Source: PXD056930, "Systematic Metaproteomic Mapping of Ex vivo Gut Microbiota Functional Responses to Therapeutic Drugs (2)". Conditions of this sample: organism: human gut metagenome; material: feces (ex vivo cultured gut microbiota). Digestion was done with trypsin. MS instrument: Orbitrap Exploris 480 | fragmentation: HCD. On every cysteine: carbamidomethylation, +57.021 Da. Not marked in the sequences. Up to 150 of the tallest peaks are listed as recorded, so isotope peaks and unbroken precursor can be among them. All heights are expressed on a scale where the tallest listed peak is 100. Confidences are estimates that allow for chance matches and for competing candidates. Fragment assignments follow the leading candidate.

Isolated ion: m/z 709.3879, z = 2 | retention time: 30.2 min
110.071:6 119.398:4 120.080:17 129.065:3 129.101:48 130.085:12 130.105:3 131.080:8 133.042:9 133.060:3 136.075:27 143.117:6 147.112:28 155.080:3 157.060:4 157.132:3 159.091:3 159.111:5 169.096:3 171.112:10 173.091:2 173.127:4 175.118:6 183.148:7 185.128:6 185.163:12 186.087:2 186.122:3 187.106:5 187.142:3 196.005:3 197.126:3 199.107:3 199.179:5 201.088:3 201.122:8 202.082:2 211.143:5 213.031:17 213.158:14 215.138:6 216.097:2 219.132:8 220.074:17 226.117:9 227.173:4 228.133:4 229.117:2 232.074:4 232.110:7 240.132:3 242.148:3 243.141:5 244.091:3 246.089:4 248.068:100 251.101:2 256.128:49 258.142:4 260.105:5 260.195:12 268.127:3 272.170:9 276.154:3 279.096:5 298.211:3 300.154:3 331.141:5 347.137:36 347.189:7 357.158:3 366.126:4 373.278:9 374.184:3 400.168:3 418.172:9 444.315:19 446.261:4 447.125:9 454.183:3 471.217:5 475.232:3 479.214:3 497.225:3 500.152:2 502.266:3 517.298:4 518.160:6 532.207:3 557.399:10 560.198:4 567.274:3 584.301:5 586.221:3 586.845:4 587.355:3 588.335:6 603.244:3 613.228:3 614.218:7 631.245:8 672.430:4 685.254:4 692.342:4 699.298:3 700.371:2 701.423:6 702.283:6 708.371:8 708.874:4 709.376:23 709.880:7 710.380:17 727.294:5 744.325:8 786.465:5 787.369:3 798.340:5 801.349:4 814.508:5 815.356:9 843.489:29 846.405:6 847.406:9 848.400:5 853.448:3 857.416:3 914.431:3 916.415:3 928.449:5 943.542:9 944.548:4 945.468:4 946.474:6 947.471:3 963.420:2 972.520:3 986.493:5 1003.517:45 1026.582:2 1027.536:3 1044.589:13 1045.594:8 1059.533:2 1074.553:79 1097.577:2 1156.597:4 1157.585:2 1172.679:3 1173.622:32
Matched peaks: 147.112 -> y1 +K | 276.154 -> y2 +E | 347.189 -> y3 +A | 446.261 -> y4 +V | 517.298 -> y5 +A | 588.335 -> y6 +A | 701.423 -> y7 +I | 814.508 -> y8 +L | 943.542 -> y9 +E | 1044.589 -> y10 +T | 1172.679 -> y11 +K | 586.845 -> y11++ | 246.089 -> b2 +MN | 374.184 -> b3 +K | 475.232 -> b4 +T | 972.520 -> b9 | 129.101 -> y1-H2O | 130.085 -> y1-NH3 | 258.142 -> y2-H2O | 1026.582 -> y10-H2O | 357.158 -> b3-NH3 | 700.371 -> p-H2O++ | 130.105 -> y1-H2O isotope | 944.548 -> y9 isotope | 1045.594 -> y10 isotope
Interpretation: MNKTELIAAVAEK, 0.90
Modifications: none; Monoisotopic mass: 1416.7647 Da; Share of listed intensity explained: 15%; Bonds covered: 11 of 12; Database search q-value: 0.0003; Residues whose order the peaks leave open: M1-N2